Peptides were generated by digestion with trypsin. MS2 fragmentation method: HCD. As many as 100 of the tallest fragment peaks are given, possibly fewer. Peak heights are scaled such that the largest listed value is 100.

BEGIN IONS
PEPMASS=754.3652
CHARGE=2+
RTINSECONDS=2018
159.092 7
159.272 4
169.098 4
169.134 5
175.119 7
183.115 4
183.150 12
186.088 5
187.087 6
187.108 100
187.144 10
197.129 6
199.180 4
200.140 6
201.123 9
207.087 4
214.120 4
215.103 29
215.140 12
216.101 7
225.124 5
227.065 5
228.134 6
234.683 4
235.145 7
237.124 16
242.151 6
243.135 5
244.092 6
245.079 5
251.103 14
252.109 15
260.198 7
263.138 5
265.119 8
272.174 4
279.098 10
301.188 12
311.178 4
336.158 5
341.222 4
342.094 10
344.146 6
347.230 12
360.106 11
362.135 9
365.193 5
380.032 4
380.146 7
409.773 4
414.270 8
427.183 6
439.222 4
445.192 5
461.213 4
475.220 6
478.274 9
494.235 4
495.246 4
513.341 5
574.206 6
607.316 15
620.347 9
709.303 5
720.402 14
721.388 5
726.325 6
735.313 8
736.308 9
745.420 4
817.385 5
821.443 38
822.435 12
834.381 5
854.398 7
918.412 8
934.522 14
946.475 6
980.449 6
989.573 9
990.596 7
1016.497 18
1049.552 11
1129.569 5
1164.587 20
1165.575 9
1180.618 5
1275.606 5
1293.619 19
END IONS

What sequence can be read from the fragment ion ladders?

The neutral mass calculated from the precursor m/z 754.3652 and charge 2+ is 1506.716 Da.

From the C-terminus, the y series, with water plus one proton (19.018) as its origin:
y2 260.198: +241.180 = perhaps K + L/I (order unknown)
y3 347.230: +87.032 = S
y4 478.274: +131.044 = M
y5 607.316: +129.042 = E
y6 720.402: +113.086 = L/I
y7 821.443: +101.041 = T
y8 934.522: +113.079 = L/I
y9 1049.552: +115.030 = D
y10 1164.587: +115.035 = D
y11 1293.619: +129.032 = E
From the final y ion to the whole peptide (MH+): 214.10 = perhaps D + V (order unknown)

b series from the N-terminal end, starting value H+ (1.007):
b2 215.103: +214.096 = perhaps D + V (order unknown)
b3 344.146: +129.043 = E
b5 574.206: +230.060 = maybe D + D

So far the sequence reads {214.096}EDDLTLEMS{241.180}, with masses in place of the unread parts. I and L are not distinguished.

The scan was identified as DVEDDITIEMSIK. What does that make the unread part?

214.096 Da is DV, whose residues add up to 214.095.
241.180 Da is IK, whose residues add up to 241.179.
The whole peptide comes to 1506.712 Da, against 1506.716 measured.

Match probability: 0.99
Identified fragments:
| m/z | ion |
|---|---|
| 187.108 | a(2) |
| 821.443 | y(7) |
| 215.103 | b(2) |
| 1164.587 | y(10) |
| 1293.619 | y(11) |
| 607.316 | y(5) |
| 720.402 | y(6) |
| 934.522 | y(8) |
| 347.230 | y(3) |
| 360.106 | internal EDD |
| 1049.552 | y(9) |
| 342.094 | internal EDD-H2O |
| 478.274 | y(4) |
| 260.198 | y(2) |
| 574.206 | b(5) |
| 344.146 | b(3) |
| 475.220 | internal TIEM |
| 1275.606 | y(11)-H2O |
| 445.192 | internal DDIT |